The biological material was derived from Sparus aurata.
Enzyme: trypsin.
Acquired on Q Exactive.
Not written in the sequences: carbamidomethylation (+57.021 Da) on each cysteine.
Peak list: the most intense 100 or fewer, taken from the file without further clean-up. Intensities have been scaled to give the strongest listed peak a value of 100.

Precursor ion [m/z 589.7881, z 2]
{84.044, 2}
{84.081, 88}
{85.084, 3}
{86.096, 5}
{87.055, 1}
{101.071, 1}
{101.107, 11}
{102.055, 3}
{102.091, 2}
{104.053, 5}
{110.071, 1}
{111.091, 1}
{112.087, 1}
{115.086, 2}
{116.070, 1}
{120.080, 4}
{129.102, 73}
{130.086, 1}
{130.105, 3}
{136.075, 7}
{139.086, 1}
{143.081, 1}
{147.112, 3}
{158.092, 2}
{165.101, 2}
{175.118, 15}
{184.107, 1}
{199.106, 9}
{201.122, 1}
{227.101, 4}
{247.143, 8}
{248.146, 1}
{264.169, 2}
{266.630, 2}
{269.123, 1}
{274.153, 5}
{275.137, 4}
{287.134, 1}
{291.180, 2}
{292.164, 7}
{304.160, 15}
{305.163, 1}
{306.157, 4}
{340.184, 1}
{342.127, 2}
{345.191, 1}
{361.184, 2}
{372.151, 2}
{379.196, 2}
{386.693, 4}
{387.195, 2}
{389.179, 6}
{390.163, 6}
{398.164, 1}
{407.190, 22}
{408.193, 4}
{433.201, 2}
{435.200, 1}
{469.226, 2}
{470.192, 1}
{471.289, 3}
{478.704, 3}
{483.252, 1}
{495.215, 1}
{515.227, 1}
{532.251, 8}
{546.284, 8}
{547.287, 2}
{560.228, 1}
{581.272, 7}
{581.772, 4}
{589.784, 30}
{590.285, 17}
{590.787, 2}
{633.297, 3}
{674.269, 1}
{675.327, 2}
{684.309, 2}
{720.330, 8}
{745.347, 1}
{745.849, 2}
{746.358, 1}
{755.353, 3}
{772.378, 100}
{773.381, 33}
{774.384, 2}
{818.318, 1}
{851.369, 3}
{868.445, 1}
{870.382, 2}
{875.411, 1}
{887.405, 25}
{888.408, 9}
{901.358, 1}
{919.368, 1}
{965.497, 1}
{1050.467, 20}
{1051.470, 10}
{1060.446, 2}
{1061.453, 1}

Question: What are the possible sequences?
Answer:
- KYDPELEER (confidence 0.99)

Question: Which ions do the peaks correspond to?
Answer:
y1: 175.118
y2: 304.160
y3: 433.201
y4: 546.284
y5: 675.327
y6: 772.378
y6^2+: 386.693
y7: 887.405
y8: 1050.467
b2: 292.164
b3: 407.190
b7: 875.411
y1-NH3: 158.092
y2-NH3: 287.134
y6-NH3: 755.353
y7-NH3: 870.382
y7-H2O^2+: 435.200
b2-H2O: 274.153
b2-NH3: 275.137
b3-H2O: 389.179
b3-NH3: 390.163
a1: 101.107
a2: 264.169
a3: 379.196
precursor-NH3^2+: 581.272
precursor^2+: 589.784
internal PE-CO: 199.106
internal PE: 227.101
internal PEL: 340.184
internal DPE: 342.127
internal PELE: 469.226
E-H2O immonium: 84.044
K-NH3 immonium: 84.081
L/I immonium: 86.096
E immonium: 102.055
R-NH3 immonium: 112.087
Y immonium: 136.075
K-NH3 immonium M+1: 85.084
y2 M+1: 305.163
y6^2+ M+1: 387.195
b3 M+1: 408.193
y4 M+1: 547.287
precursor-NH3^2+ M+1: 581.772
precursor^2+ M+1: 590.285
precursor^2+ M+2: 590.787
y6 M+1: 773.381
y6 M+2: 774.384
y7 M+1: 888.408
y8 M+1: 1051.470
Probably mixed in: KNDSDNSGTMSTPEMR, charge 3, m/z 590.59; its peaks: y2 306.157, y4 532.251, b5 560.228, y5 633.297, b6 674.269, y6 720.330, b8 818.318, y7 851.369, b9 919.368